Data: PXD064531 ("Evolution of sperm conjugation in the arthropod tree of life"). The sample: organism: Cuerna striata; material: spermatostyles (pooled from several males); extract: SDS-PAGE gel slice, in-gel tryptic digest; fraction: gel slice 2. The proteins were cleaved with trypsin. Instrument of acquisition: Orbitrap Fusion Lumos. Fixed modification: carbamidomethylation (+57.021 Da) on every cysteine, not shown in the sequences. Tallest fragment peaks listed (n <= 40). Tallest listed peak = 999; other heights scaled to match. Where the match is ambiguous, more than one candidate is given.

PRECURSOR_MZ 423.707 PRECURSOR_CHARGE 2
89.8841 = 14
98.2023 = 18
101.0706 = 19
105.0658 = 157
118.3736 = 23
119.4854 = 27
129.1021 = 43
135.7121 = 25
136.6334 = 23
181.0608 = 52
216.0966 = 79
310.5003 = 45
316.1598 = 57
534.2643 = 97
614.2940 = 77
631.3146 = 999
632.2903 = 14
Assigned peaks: imm Q (101.0706) | b2 (216.0966) | y6^2 (316.1598) | y5 (534.2643) | y6-NH3 (614.2940) | y6 (631.3146)
Peptide matches:
  SQPSQGSR: 90%
Explained intensity: 75%; Cleavages seen: 2 of 7; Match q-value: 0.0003; Order not shown by the fragments: S1-Q2, S4-R8